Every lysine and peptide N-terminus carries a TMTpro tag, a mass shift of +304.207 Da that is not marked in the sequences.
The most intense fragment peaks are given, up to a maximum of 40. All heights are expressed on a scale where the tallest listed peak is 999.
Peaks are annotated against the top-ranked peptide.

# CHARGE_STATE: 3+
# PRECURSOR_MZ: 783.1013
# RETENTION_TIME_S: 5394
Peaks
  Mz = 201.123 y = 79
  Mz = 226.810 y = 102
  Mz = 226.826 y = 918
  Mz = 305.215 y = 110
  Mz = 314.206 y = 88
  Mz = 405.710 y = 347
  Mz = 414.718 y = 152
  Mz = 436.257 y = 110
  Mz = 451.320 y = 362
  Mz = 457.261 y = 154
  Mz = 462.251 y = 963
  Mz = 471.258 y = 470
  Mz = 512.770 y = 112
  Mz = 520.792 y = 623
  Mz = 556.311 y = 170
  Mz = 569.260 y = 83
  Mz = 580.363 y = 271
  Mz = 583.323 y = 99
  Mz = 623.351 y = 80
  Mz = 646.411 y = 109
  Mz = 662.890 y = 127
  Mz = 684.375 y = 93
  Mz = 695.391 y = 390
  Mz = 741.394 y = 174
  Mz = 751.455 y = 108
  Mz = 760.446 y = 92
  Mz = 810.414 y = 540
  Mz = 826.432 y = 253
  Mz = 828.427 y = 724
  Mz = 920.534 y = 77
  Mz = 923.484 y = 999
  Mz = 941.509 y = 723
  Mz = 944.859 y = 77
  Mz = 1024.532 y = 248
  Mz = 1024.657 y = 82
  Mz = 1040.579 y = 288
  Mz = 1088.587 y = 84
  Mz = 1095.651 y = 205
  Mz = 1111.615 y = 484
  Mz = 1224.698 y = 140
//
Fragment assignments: 451.320 is y1, 580.363 is y2, 695.391 is y3, 826.432 is y4, 923.484 is y5, 462.251 is y5++, 1024.532 is y6, 512.770 is y6++, 760.446 is y11++, 436.257 is b1, 583.323 is b2, 684.375 is b3, 741.394 is b4, 828.427 is b5, 941.509 is b6, 1040.579 is b7, 1111.615 is b8, 1224.698 is b9, 810.414 is b5-H2O, 201.123 is internal-SI, 314.206 is internal-IVT, 305.215 is tag ion
Putative peptide: MFTGSIVAIVTPMDEK
Confidence: weak
Alternative assignments: MFTGSIVALVTPMDEK, weak
The sequence fits with Ile and with Leu.
Precursor neutral mass: 2346.282 Da

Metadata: Protease: trypsin. The measurements were made on Orbitrap Fusion Lumos.